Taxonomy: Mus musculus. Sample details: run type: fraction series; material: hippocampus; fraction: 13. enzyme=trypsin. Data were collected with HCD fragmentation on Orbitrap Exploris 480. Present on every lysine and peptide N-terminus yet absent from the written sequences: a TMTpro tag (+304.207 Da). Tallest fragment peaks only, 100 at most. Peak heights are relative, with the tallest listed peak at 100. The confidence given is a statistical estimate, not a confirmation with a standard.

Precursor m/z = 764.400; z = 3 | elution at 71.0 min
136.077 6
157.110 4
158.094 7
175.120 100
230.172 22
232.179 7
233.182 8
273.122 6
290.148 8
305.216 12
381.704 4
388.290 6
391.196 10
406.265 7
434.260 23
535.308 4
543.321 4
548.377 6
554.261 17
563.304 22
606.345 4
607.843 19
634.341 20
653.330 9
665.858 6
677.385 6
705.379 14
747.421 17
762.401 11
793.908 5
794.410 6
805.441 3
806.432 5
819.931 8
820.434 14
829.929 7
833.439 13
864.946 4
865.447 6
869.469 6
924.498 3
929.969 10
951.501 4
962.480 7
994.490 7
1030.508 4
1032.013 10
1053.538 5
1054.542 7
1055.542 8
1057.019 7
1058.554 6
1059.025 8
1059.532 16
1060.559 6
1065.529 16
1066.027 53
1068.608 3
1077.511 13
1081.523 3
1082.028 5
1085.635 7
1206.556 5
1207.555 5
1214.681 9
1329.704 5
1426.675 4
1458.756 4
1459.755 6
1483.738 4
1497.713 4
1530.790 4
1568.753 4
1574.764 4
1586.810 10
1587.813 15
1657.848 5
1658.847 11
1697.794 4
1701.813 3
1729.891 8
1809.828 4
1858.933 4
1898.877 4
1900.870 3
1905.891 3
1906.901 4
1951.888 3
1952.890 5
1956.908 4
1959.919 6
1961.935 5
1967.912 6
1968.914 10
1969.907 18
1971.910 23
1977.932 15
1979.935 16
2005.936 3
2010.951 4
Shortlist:
  EEAAGAEDEKVYTDR	0.99
Modifications: only the fixed ones; Calculated mass: 2290.1574 Da; Share of listed intensity explained: 51%; From protein: Calmodulin-regulated spectrin-associated protein 2 (Camsap2, Q8C1B1); Organism: Mus musculus; Observed mass: 2290.178 Da
Identified fragments:
y1	175.120
y2	290.148
y3	391.196
y4	554.261
y5	653.330
y6	1085.635
y6++	543.321
y7	1214.681
y7++	607.843
y8	1329.704
y9	1458.756
y11	1586.810
y11++	793.908
y12	1657.848
y13++	864.946
b1	434.260
b2	563.304
b3	634.341
b4	705.379
b5	762.401
b6	833.439
b7	962.480
b8	1077.511
b9	1206.556
b10++	819.931
b11++	869.469
y1-H2O	157.110
y1-NH3	158.094
y2-NH3	273.122
y6-NH3	1068.608
a1	406.265
a2	535.308
a3	606.345
a4	677.385
a6	805.441
int(EDEK)	806.432
imm(Y)	136.077
intact tag	305.216
y11++ 13C	794.410
b10++ 13C	820.434
y13++ 13C	865.447
b9 13C	1207.555
y9 13C	1459.755
y11 13C	1587.813